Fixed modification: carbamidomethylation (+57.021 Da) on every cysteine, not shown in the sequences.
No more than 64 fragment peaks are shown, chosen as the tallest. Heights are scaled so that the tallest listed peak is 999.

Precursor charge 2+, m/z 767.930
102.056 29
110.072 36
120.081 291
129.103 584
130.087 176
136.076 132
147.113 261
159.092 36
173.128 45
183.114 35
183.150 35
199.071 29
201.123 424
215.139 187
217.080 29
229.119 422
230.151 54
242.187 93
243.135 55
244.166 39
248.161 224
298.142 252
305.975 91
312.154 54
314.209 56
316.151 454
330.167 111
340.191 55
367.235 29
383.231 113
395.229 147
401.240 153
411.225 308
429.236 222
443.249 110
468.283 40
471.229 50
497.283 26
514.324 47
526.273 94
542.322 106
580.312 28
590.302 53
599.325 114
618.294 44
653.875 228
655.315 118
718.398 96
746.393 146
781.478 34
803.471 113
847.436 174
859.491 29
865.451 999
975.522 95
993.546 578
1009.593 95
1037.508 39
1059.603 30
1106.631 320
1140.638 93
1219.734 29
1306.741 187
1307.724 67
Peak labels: 147.113 = y1, 248.161 = y2, 395.229 = y3, 526.273 = y4, 655.315 = y5, 865.451 = y7, 993.546 = y8, 1106.631 = y9, 1306.741 = y11, 653.875 = y11^2+, 718.398 = y12^2+, 229.119 = b2, 316.151 = b3, 429.236 = b4, 542.322 = b5, 1009.593 = b9, 1140.638 = b10, 129.103 = y1-H2O, 130.087 = y1-NH3, 230.151 = y2-H2O, 847.436 = y7-H2O, 298.142 = b3-H2O, 411.225 = b4-H2O, 201.123 = a2, 401.240 = a4, 514.324 = a5, 199.071 = internal ES-H2O, 215.139 = internal IE-CO, 217.080 = internal ES, 242.187 = internal IK, 243.135 = internal IE, 312.154 = internal ESL-H2O, 314.209 = internal SLI, 330.167 = internal ESL, 443.249 = internal ESLI, 468.283 = internal KPIE, 471.229 = internal PIEM, 618.294 = internal PIEMF, 102.056 = E immonium, 120.081 = F immonium
ID: VESLIKPIEMFTK (secure)
Chemical formula: C71H119N15O20S | Theoretical neutral mass: 1533.8477 Da | Intensity explained: 85% | Backbone bonds with an ion: 11 of 12 | Source protein: Isochorismatase (CD630_14010, Q18BR6) | Residues: 53-65 | Organism: Clostridioides difficile | Measured neutral mass: 1533.845 Da | Order not shown by the fragments: P7-I8

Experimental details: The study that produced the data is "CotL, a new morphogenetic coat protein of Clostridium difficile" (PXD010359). Origin (species): Clostridioides difficile 630. Experimental condition: strain: 630; material: spores; extract: total spore proteins, urea 8 M. Protein digestion was performed with trypsin. For these measurements the instrument was Q Exactive HF and fragmentation was done by HCD.